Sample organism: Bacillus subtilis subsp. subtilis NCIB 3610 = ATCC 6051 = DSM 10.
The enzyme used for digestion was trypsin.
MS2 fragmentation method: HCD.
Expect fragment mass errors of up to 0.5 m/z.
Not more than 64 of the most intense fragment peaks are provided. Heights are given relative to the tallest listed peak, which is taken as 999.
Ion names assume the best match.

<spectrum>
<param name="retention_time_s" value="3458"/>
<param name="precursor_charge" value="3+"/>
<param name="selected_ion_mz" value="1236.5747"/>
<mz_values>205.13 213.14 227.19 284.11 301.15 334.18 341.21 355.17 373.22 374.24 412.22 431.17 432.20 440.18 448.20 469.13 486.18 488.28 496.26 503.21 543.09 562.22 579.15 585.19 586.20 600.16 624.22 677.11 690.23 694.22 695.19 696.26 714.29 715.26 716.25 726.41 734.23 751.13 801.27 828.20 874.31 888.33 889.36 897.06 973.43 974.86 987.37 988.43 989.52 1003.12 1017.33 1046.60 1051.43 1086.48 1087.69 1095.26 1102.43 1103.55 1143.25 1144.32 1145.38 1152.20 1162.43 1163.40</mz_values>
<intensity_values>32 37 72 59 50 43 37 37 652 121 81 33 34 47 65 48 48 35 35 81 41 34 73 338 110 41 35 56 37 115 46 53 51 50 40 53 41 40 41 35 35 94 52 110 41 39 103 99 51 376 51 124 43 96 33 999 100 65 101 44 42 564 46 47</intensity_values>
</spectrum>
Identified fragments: 373.22 [y3 +PEK], 488.28 [y4 +D], 585.19 [y5 +P], 714.29 [y6 +E], 801.27 [y7 +S], 888.33 [y8 +S], 987.37 [y9 +V], 1102.43 [y10 +D], 205.13 [b2 +FG], 334.18 [b3 +E], 448.20 [b4 +N], 579.15 [b5 +M], 694.22 [b6 +D], 751.13 [b7 +G], 1162.43 [b10 +PWQ], 355.17 [y3-H2O], 696.26 [y6-H2O], 431.17 [b4-NH3], 562.22 [b5-NH3], 734.23 [b7-NH3], 1017.33 [b9-NH3], 374.24 [y3 13C], 586.20 [y5 13C], 695.19 [b6 13C], 889.36 [y8 13C], 1103.55 [y10 13C]
Likeliest peptide: FGENMDGPWQMINPSPDVQLHVIDVSSEPDPEK
Reliability: 99%
Modifications: none
Chemical formula: C162H243N41O55S2
Theoretical neutral mass: 3706.6920 Da
Matched intensity: 39%
Taxon: Bacillus subtilis
Precursor neutral mass: 3706.702 Da